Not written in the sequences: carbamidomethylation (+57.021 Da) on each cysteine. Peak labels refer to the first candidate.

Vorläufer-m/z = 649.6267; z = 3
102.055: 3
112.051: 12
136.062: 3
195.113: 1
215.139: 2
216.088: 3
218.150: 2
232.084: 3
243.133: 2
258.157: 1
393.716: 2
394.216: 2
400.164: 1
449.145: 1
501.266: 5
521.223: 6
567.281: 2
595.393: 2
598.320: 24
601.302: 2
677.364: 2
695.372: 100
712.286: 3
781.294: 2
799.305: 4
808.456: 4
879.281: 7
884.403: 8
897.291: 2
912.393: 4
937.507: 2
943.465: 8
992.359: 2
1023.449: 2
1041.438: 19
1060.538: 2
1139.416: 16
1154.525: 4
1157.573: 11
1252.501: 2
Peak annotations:
218.150	y2 +AK
501.266	y5 +PGE
598.320	y6 +P
695.372	y7 +P
808.456	y8 +L
937.507	y9 +E
258.157	b2 +RT
897.291	b7
449.145	b7++
1139.416	b9 +IE
1252.501	b10 +L
677.364	y7-H2O
712.286	b6-H3PO4
879.281	b7-H2O
400.164	b7-H3PO4++
912.393	b8-H3PO4
992.359	b8-H2O
1041.438	b9-H3PO4
521.223	b9-H3PO4++
1154.525	b10-H3PO4
195.113	internal-PP
215.139	internal-IE-CO
243.133	internal-IE
102.055	Imm-E
Candidate peptides:
- RTS[Phospho]AS[Phospho]FSIELPPPGEAK - 65%
- RT[Phospho]S[Phospho]ASFSIELPPPGEAK - 20%
- RTSAS[Phospho]FS[Phospho]IELPPPGEAK - 5%
From protein: G-protein coupled receptors family 1 profile domain-containing protein (A0A913X7H3); Protein positions: 318-334; Species: Exaiptasia diaphana; Precursor neutral mass: 1945.858 Da

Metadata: The sample originates from Exaiptasia diaphana. Urea lysis, FASP trypsin/Lys-C digestion, high pH reversed-phase fractionation, TiO2 phosphopeptide enrichment, nanoLC on C18 with Q Exactive HF (DDA) or Orbitrap Fusion Lumos (DIA). Sample details: material: whole anemones; extract: TiO2 phosphopeptide enrichment after high pH fractionation. Protein cleavage by trypsin. Multiply charged fragments may be listed at their singly charged m/z, since the data were charge-deconvoluted.